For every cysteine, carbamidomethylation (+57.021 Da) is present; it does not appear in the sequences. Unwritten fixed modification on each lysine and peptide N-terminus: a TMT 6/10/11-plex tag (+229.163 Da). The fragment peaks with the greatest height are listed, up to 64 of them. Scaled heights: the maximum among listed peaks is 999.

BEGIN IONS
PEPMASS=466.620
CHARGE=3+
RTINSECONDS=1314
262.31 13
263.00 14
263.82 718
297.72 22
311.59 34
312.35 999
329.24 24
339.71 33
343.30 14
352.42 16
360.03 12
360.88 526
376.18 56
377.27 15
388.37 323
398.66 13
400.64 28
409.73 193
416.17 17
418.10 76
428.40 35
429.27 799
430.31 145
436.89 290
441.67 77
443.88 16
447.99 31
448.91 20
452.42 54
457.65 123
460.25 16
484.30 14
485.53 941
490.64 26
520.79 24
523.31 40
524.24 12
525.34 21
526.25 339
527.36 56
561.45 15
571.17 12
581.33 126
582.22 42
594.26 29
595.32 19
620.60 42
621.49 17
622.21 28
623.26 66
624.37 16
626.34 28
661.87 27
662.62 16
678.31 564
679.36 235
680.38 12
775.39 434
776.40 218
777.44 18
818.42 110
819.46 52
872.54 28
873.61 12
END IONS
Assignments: {"263.82": "b4^2", "312.35": "b5^2", "339.71": "y6^2", "360.88": "b6^2", "388.37": "y7^2", "409.73": "b7^2", "429.27": "b3", "430.31": "b3 13C", "436.89": "y8^2", "457.65": "b8^2", "485.53": "y9^2", "520.79": "y10^2", "526.25": "b4", "527.36": "b4 13C", "581.33": "y5", "582.22": "y5 13C", "623.26": "b5", "624.37": "b5 13C", "678.31": "y6", "679.36": "y6 13C", "775.39": "y7", "776.40": "y7 13C", "872.54": "y8", "873.61": "y8 13C"}
Interpretation: GAAPPPPPPVIR (99%)
PTMs: only the fixed ones
Calculated monoisotopic mass: 1396.8394 Da
Matched intensity: 86%
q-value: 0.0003
Protein: WAS/WASL-interacting protein family member 2 (WIPF2, Q8TF74)
Taxon: Homo sapiens

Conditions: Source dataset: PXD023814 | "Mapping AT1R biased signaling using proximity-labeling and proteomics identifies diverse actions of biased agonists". Sample species: Homo sapiens. Sample details: material: cells (streptavidin-enriched proximity-labeled proteins); genotype: doxycycline-inducible AT1R-APEX overexpression; extract: biotin-streptavidin enrichment; method: TMT multiplexed labeling, Orbitrap. The peptides result from digestion with trypsin. Method used for fragmentation: CID. MS2 resolution: low (0.5 m/z tolerance).